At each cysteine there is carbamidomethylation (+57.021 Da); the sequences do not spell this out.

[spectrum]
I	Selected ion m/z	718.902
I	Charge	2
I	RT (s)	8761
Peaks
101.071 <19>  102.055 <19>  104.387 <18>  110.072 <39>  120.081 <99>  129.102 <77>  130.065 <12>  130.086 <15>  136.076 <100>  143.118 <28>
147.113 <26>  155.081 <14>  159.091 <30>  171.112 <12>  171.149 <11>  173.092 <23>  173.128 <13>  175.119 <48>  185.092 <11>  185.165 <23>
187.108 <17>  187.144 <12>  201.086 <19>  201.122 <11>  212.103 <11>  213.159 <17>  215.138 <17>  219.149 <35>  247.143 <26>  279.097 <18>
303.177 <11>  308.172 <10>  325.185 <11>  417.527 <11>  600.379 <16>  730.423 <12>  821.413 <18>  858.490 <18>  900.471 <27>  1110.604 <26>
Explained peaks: y1 = 175.119, y8 = 900.471, y10 = 1110.604, b2 = 213.159, a2 = 185.165, immonium H = 110.072
Likeliest peptide: LVNPIASHLSVMR
Probability correct: 90%
Mods: none | Molecular formula: C63H109N19O17S | Calculated mass: 1435.7970 Da | Matched intensity: 18% | Backbone bonds with an ion: 4 of 12 | Protein: Phenylalanine--tRNA ligase beta subunit (pheT, Q7WKR4) | Position in protein: 531-543 | Species: Bordetella bronchiseptica | Order not fixed by the main ion series: L1-V2, P4-I5, A6-M12

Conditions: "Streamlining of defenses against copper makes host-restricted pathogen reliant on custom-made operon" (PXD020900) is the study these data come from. Sample organism: Bordetella bronchiseptica. The sample: material: cells; medium: Stainer-Scholte medium. Peptides were generated by digestion with trypsin. What were the spectra measured on? Q Exactive.